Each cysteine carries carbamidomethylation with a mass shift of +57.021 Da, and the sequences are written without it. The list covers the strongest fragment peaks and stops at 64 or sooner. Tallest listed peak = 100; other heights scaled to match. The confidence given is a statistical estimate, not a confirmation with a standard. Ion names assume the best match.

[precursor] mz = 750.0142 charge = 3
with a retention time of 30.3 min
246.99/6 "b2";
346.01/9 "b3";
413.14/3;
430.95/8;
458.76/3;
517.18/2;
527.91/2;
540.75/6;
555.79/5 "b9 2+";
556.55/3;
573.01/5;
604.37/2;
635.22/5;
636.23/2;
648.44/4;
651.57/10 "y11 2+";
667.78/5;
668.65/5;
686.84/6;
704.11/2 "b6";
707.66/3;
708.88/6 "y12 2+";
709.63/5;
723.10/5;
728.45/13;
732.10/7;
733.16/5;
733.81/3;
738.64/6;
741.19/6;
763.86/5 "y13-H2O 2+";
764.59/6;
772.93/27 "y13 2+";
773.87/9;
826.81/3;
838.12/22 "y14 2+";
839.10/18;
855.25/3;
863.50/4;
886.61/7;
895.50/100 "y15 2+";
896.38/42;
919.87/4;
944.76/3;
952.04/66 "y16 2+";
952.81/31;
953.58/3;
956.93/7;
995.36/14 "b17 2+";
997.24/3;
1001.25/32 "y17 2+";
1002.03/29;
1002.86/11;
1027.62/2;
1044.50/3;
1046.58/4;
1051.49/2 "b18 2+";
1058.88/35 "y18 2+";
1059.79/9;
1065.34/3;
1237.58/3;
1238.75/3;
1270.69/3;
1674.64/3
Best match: MDVINMQDYGM[+15.9949]M[+15.9949]NGEKVLK, 0.99
Molecular formula: C93H154N24O32S4 | Theoretical neutral mass: 2247.0044 Da | Explained intensity: 51% | Bond coverage: 11 of 18 | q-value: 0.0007

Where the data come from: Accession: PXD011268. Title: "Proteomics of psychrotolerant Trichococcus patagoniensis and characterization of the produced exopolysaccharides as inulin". The sample was prepared from Trichococcus patagoniensis. The enzyme used for digestion was trypsin. Run on LTQ Orbitrap, fragmented with CID. Fragment masses are of low resolution, good to about 0.5 m/z.